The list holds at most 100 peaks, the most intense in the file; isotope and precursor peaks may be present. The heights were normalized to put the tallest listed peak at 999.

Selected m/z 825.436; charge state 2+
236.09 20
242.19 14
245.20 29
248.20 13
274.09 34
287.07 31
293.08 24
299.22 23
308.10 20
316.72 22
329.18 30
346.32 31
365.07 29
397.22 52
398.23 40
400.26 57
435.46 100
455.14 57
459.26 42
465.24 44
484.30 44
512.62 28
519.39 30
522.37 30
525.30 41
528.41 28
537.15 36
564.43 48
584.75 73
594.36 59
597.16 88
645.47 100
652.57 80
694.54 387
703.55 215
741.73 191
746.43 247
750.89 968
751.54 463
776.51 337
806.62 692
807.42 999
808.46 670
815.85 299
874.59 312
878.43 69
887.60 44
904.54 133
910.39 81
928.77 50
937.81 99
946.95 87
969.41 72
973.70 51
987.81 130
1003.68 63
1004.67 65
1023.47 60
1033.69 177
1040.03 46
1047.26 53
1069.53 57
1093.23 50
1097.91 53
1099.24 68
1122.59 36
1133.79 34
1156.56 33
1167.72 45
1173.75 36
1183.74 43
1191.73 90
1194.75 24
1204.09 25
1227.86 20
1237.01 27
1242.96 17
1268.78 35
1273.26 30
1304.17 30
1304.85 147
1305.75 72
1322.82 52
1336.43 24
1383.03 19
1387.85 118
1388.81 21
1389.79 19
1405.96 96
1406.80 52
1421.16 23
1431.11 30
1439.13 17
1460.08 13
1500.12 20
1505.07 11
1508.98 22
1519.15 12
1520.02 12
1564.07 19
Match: (cam)-ELDTFLQESALTLI - speculative; else ELD(cam)TFLQESALTLI - speculative; else E(cam)LDTFLQESALTLI - speculative
The site of the modification is ambiguous.
Peaks accounted for, assuming the first:
m/z 245.20: y2
m/z 346.32: y3
m/z 397.22: b3-H2O
m/z 645.47: b5-H2O
m/z 746.43: y7
m/z 776.51: b6
m/z 874.59: y8
m/z 887.60: b7-NH3
m/z 904.54: b7
m/z 987.81: y9
m/z 1033.69: b8
m/z 1173.75: b10-H2O
m/z 1191.73: b10
m/z 1304.85: b11
m/z 1305.75: b11 13C
m/z 1387.85: b12-H2O
m/z 1405.96: b12
m/z 1406.80: b12 13C

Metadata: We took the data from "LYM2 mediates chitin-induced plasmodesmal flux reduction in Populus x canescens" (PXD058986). The sample under study is from Populus tremula x Populus alba. Experimental condition: strain: INRA 717-1B4; material: leaf; extract: chitin bead affinity pull-down, SDS-PAGE gel slice in-gel tryptic digest. Digest: trypsin. Recorded on LTQ Orbitrap Velos. The fragment scans are low resolution (about ±0.5 m/z).